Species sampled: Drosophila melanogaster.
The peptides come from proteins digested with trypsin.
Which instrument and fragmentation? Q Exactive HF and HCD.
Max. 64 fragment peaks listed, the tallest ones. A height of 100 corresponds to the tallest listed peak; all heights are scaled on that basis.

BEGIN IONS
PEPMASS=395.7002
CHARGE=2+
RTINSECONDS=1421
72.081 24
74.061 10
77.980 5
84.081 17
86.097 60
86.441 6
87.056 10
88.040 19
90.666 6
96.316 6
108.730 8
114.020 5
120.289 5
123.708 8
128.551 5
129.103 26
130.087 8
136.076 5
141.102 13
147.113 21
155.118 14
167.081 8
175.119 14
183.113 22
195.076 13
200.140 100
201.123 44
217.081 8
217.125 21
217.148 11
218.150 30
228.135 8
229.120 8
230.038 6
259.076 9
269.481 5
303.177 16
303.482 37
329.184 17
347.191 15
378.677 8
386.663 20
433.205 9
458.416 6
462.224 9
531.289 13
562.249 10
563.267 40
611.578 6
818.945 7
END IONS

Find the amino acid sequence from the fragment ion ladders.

Precursor m/z = 395.7002, charge = 2+, neutral mass = 789.386 Da.

y ions read from the C-terminal end; the starting point is water plus a proton (19.018):
y1 147.113: +128.095 = K
y2 218.150: +71.037 = A
y3 347.191: +129.041 = E
y4 462.224: +115.033 = D
y5 563.267: +101.043 = T
Remainder from the last y ion to MH+: 227.13 = a gap, perhaps A + R, or L/I + N, or Q + V

b series, read from the N-terminus, starting from a proton (1.007):
b2 228.135: +227.128 = a gap, perhaps A + R, or L/I + N, or Q + V
b3 329.184: +101.049 = T

These singly charged ions give only part of the sequence: <gap 227.128>TDEAK.

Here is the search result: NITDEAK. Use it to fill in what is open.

- NI: calculated 227.127, observed 227.128
Its calculated mass is 789.387 Da, and the precursor gives 789.386.

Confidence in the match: almost certain, 99%
Annotation: 147.11 [y1+], 218.15 [y2+], 347.19 [y3+], 462.22 [y4+], 563.27 [y5+], 228.14 [b2+], 329.18 [b3+], 129.10 [y1-H2O+], 130.09 [y1-NH3+], 201.12 [y2-NH3+], 87.06 [a1+], 200.14 [a2+], 217.08 [int(TD)], 74.06 [T immonium], 84.08 [K-NH3 immonium], 86.10 [L/I immonium], 88.04 [D immonium]